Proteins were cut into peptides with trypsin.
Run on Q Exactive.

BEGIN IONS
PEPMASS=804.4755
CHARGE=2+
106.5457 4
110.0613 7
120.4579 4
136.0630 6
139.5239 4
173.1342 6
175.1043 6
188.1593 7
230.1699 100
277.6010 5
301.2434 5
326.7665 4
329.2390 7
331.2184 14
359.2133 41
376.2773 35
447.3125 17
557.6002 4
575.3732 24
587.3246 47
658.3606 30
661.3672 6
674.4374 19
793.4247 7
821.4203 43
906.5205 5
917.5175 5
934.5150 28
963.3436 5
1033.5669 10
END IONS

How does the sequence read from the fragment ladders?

The neutral mass calculated from the precursor m/z 804.4755 and charge 2+ is 1606.936 Da.

Beginning at water plus a proton (19.018), read the y ions from the C-terminus:
y1 376.2773: +357.2595 = K(+229.16)
y2 447.3125: +71.0352 = A
y3 575.3732: +128.0607 = Q
y4 674.4374: +99.0642 = V
The whole peptide (MH+) lies 933.51 above the last y ion, matching a stretch of undetermined residues

b ions in order from the N-terminus, measured from a proton (1.007):
b1 359.2133: +358.2060 = E with the terminal +229.16
b3 587.3246: +228.1113 = possibly D + L/I, or E + V, or M + P
b4 658.3606: +71.0360 = A
b5 821.4203: +163.0597 = Y
b6 934.5150: +113.0947 = L/I
b7 1033.5669: +99.0519 = V
MH+ less water exceeds the last b ion by 556.37, corresponding to a stretch of undetermined residues

These steps get as far as (tmt)-E[228.1113 Da]AYLVQAK(tmt), leaving the gaps open. Any L could be I.

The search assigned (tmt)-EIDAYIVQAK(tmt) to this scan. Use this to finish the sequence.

228.1113 Da is ID, whose residues add up to 228.111.
Total: 1606.934 Da calculated, 1606.936 Da from the precursor.

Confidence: near certain, 99%
Marked peaks:
tag ion 230.1699
a1 331.2184
b1 359.2133
y1 376.2773
y2 447.3125
y3 575.3732
b3 587.3246
b4 658.3606
y4 674.4374
a5 793.4247
b5 821.4203
b6 934.5150
b7 1033.5669